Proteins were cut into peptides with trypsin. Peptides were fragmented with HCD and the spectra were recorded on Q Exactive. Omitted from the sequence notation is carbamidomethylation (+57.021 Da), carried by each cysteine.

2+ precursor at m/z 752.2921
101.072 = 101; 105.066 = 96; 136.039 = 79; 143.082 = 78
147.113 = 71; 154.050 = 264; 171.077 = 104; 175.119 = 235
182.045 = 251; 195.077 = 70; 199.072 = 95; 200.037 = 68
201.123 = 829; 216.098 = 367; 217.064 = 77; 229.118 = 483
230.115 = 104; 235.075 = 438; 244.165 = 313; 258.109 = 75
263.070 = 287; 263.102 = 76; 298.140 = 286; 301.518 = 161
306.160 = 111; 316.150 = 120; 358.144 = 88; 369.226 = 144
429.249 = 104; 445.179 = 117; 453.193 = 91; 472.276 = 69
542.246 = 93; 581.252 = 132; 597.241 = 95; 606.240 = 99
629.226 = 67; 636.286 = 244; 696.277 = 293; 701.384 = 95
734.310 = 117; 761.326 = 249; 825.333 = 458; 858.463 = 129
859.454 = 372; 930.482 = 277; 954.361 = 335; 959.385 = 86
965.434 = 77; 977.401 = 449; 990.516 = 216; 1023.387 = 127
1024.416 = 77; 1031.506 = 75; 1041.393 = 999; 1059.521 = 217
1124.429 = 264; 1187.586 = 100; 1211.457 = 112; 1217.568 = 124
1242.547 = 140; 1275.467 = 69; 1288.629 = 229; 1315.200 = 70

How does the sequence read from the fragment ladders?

Precursor m/z 752.2921, charge 2+, neutral mass 1502.570 Da.

Take water plus a proton (19.018) as the start and read the y series from the C-terminus:
y1 175.119: +156.101 = R
y2 306.160: +131.041 = M
y3 453.193: +147.033 = M(+15.99)
y4 581.252: +128.059 = Q
y5 696.277: +115.025 = D
y6 825.333: +129.056 = E
y7 954.361: +129.028 = E
y8 1041.393: +87.032 = S
y10 1275.467: +234.074 = a mass that would fit M(+15.99) + S
Gap between the last y ion and the whole peptide (MH+): 228.11 = a mass that would fit D + L/I, or E + V, or M + P

b ladder as read from the N-terminus, with a proton (1.007) as the base:
b2 229.118: +228.111 = a mass that would fit D + L/I, or E + V, or M + P
b3 316.150: +87.032 = S

Given the precursor mass, the b ion at 316.150 and the y ion at 1041.393 break bonds that are 147.04 apart: M(+15.99)

These steps get as far as [228.111]SM[+15.9949]SEEDQM[+15.9949]MR, leaving the gaps open.

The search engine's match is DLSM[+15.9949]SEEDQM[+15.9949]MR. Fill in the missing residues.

228.111 Da is DL, whose residues add up to 228.111.
The peptide's calculated mass is 1502.569 Da.

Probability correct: 0.90
Competing matches: DLSM[+15.9949]SEEDQMM[+15.9949]R - 0.10
Peak labels, taking the likeliest candidate: 101.072: Q immonium | 175.119: y1 | 201.123: a2 | 229.118: b2 | 298.140: b3-H2O | 306.160: y2 | 316.150: b3 | 445.179: b4-H2O | 453.193: y3 | 581.252: y4 | 629.226: y10-H2O^2 | 696.277: y5 | 761.326: y6-CH4SO | 825.333: y6 | 954.361: y7 | 977.401: y8-CH4SO | 1023.387: y8-H2O | 1041.393: y8 | 1124.429: y9-CH4SO | 1211.457: y10-CH4SO | 1275.467: y10